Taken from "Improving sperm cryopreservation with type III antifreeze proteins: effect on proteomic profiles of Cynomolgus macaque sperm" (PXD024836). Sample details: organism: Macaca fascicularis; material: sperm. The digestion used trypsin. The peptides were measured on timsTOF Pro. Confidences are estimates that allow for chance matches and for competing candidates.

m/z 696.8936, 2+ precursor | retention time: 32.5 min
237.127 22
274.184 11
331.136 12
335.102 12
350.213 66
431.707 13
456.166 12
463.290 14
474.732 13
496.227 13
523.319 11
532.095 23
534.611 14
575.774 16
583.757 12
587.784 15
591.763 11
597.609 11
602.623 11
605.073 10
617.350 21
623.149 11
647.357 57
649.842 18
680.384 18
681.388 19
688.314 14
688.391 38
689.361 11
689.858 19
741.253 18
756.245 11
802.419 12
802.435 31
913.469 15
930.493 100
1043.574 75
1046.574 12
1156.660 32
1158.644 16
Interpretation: VHLIQNAIIESR, high
Mods: none
Formula: C61H105N19O18
Calculated monoisotopic mass: 1391.7885 Da
Precursor error: -11.4 ppm
Matched intensity: 52%
Bonds covered: 7 of 11
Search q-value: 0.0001
Peptide ends: one end was not made by the enzyme
Order not shown by the fragments: I8-R12
Interpreted peaks: 617.350 y5; 688.391 y6; 802.435 y7; 930.493 y8; 1043.574 y9; 1156.660 y10; 647.357 y11^2; 350.213 b3; 463.290 b4; 913.469 y8-NH3